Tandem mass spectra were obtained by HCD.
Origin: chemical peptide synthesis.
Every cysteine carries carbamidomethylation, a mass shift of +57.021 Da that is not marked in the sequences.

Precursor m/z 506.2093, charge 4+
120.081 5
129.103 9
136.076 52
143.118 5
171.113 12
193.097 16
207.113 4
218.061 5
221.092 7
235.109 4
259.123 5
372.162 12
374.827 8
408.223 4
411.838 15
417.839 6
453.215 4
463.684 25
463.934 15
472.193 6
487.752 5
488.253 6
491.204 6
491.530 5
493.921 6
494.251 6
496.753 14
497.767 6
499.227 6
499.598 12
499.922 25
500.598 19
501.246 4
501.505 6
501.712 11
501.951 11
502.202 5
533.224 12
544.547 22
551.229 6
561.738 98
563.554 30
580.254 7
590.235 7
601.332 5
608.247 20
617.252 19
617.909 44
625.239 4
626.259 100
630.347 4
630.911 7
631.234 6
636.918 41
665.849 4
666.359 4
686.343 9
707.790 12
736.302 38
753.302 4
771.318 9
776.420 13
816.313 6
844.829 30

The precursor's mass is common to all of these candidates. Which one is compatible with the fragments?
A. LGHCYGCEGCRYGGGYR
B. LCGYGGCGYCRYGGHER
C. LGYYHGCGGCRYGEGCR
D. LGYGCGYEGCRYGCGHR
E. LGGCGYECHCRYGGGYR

D. Matched b and y ions stand at 3 for A, 7 for B, 6 for C, 20 for D and 6 for E.

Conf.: 99%
Interpreted peaks: 136.076 is imm Y, 143.118 is a2, 171.113 is b2, 193.097 is int(GY-CO), 218.061 is int(GC), 221.092 is int(GY), 374.827 is y9+++, 417.839 is y10+++, 453.215 is y7++, 463.684 is y15++++, 463.934 is y15++++ M+1, 472.193 is y11+++, 491.204 is y12+++, 501.712 is precursor-H2O++++, 501.951 is precursor-NH3++++, 502.202 is precursor-NH3++++ M+1, 533.224 is y8++, 544.547 is y13+++, 551.229 is b5, 561.738 is y9++, 563.554 is y14+++, 580.254 is a6, 590.235 is b6-H2O, 608.247 is b6, 617.252 is y10-H2O++, 617.909 is y15+++, 626.259 is y10++, 636.918 is y16+++, 707.790 is y11++, 736.302 is y12++, 753.302 is b7-H2O, 771.318 is b7, 816.313 is y13++, 844.829 is y14++